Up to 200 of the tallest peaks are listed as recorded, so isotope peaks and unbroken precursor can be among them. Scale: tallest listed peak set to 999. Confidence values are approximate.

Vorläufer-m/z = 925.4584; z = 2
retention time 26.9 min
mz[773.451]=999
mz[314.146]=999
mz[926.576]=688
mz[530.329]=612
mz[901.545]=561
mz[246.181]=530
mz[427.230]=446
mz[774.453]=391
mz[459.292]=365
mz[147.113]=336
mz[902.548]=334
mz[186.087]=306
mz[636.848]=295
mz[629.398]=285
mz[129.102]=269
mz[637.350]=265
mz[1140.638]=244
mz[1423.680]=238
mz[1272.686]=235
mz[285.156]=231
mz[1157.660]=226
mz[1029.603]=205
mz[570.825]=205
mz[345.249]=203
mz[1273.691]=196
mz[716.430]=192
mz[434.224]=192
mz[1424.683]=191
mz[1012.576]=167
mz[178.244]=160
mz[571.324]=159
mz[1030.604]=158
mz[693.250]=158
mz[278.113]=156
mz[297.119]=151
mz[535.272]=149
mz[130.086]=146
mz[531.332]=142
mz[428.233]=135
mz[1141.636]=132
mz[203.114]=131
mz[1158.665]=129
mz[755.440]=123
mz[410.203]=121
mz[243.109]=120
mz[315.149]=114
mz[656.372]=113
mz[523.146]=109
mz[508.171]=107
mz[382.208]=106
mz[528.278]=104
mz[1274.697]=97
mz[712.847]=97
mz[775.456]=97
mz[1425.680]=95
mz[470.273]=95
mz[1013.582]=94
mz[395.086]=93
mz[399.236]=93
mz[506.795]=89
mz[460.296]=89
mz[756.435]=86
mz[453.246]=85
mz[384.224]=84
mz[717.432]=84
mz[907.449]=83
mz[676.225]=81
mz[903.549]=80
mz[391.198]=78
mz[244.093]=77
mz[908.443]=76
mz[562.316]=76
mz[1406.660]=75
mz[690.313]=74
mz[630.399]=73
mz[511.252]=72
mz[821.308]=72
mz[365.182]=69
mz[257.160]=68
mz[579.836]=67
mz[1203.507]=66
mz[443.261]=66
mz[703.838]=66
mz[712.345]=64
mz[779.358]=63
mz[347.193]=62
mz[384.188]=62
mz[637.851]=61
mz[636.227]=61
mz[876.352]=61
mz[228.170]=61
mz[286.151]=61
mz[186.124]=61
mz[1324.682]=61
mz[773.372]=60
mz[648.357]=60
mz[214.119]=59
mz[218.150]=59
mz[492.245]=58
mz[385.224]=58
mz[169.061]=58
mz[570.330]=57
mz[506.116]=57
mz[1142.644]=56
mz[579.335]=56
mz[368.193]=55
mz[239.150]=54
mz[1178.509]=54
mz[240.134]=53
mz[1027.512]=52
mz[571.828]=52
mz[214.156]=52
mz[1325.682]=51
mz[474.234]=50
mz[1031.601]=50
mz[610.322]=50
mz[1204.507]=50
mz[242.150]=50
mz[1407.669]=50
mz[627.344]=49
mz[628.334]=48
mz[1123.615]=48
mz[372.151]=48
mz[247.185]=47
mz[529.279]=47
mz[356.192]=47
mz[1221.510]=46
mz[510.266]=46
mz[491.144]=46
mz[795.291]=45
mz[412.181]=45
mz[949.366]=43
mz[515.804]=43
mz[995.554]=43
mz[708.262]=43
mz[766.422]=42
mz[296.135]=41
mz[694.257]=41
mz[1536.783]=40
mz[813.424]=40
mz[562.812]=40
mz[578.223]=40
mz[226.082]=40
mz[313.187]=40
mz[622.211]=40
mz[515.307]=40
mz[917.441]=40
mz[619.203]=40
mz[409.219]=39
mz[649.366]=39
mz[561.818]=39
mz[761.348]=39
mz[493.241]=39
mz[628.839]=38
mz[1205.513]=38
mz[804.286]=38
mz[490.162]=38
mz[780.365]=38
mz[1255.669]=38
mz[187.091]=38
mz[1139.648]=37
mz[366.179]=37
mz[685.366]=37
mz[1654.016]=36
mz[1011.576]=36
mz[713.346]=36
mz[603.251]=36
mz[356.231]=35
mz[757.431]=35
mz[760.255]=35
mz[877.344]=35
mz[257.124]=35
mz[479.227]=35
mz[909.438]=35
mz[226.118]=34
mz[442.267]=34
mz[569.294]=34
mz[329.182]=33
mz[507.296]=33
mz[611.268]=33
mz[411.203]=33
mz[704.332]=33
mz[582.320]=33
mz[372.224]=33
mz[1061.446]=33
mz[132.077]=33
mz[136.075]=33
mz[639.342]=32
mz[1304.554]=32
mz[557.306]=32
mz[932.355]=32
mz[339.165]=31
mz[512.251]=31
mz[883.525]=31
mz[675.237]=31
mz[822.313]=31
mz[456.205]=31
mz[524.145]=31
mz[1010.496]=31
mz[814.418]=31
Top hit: ANQLC[+47.9847]DQQKGSVANVVK - probable
Precursor error: +1.2 ppm
Explained intensity: 73%
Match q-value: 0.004
Measured neutral mass: 1848.902 Da
Peaks accounted for:
  773.451 y8
  314.146 b3
  530.329 y5
  901.545 y9
  246.181 y2
  427.230 b4
  774.453 y8 13C
  459.292 y4
  147.113 y1
  902.548 y9 13C
  186.087 b2
  636.848 y12(2+)
  629.398 y6
  129.102 y1-H2O
  637.350 y12(2+) 13C
  1140.638 y11-NH3
  1423.680 y13
  1272.686 y12
  285.156 internal-VAN
  1157.660 y11
  1029.603 y10
  570.825 y11-NH3(2+)
  345.249 y3
  1273.691 y12 13C
  716.430 y7
  1424.683 y13 13C
  1012.576 y10-NH3
  571.324 y11-NH3(2+) 13C
  1030.604 y10 13C
  693.250 b6
  297.119 b3-NH3
  130.086 y1-NH3
  531.332 y5 13C
  428.233 b4 13C
  1141.636 y11-NH3 13C
  1158.665 y11 13C
  755.440 y8-H2O
  410.203 b4-NH3
  243.109 internal-NQ
  315.149 b3 13C
  523.146 internal-C[+47.9847]DQQ
  508.171 internal-QLC[+47.9847]D
  1274.697 y12 13C2
  712.847 y13(2+) 13C
  775.456 y8 13C2
  1425.680 y13 13C2
  1013.582 y10-NH3 13C
  395.086 internal-C[+47.9847]DQ
  399.236 a4
  506.795 y10-NH3(2+)
  460.296 y4 13C
  384.224 internal-VANV
  717.432 y7 13C
  676.225 b6-NH3
  903.549 y9 13C2
  244.093 internal-DQ
  1406.660 y13-NH3
  630.399 y6 13C
  821.308 b7
  257.160 internal-QK
  579.836 y11(2+) 13C
  1203.507 b11-H2O
  703.838 y13-NH3(2+)
  712.345 y13(2+)
  637.851 y12(2+) 13C2
  228.170 y2-H2O
  286.151 a3
  186.124 internal-KG
  214.119 internal-NV
  169.061 b2-NH3
  570.330 y11-H2O(2+)
  1142.644 y11-NH3 13C2
  579.335 y11(2+)
  571.828 y11-NH3(2+) 13C2
  214.156 internal-QL-CO
  1031.601 y10 13C2
  1204.507 b11-H2O 13C
  242.150 internal-QL
  1407.669 y13-NH3 13C
  628.334 y12-NH3(2+)
  372.151 internal-DQQ
  247.185 y2 13C
  356.192 internal-NQL
  1221.510 b11
  949.366 b8
  515.804 y10(2+) 13C
  296.135 b3-H2O
  694.257 b6 13C
  578.223 b5
  313.187 internal-NVV
  515.307 y10(2+)
  409.219 b4-H2O
  628.839 y12-NH3(2+) 13C
  1205.513 b11-H2O 13C2
  804.286 b7-NH3
  1255.669 y12-NH3
  187.091 b2 13C
  1139.648 y11-H2O
  713.346 y13(2+) 13C2
  257.124 internal-QQ
  442.267 y4-NH3
  507.296 y10-NH3(2+) 13C
  411.203 b4-NH3 13C
  372.224 internal-KGSV
  675.237 b6-H2O
  822.313 b7 13C
  524.145 internal-C[+47.9847]DQQ 13C

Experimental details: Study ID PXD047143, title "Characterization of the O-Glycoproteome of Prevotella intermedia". The analysed material came from Prevotella intermedia ATCC 25611 = DSM 20706. The sample: strain: ATCC 25611. Peptides were produced with trypsin as the protease. The instrument used was Orbitrap Fusion Lumos.